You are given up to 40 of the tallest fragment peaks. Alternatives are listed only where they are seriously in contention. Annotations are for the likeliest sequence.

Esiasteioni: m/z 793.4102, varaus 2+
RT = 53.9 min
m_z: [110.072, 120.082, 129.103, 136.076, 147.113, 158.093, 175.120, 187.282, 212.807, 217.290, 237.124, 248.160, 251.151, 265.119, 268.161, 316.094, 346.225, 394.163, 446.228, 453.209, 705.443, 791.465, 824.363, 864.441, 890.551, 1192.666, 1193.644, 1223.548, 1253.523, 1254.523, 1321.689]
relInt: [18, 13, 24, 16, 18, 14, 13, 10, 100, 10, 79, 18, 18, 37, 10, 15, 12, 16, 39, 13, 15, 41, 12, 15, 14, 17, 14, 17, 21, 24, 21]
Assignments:
| m/z | ion |
|---|---|
| 237.124 | a2 |
| 791.465 | y7 |
| 265.119 | b2 |
| 129.103 | y1-H2O |
| 1321.689 | y12 |
| 248.160 | y2 |
| 147.113 | y1 |
| 1192.666 | y11 |
| 394.163 | b3 |
| 136.076 | Imm-Y |
| 890.551 | y8 |
| 120.082 | Imm-F |
Peptide call: TYESNTVSPLFVTK 90%
Modifications: none | Formula: C72H112N16O24 | Precursor error: +1.5 ppm | Explained intensity: 45% | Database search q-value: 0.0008 | Taxon: Danio rerio | Observed mass: 1584.806 Da | Residues the ladder does not order: T1-Y2, S4-T6, S8-V12

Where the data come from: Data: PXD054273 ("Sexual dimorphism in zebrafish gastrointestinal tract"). The sample material stems from Danio rerio. Experimental condition: material: gastrointestinal tract. Proteins were subjected to digestion with trypsin. Instrument: Q Exactive HF; fragmentation: HCD.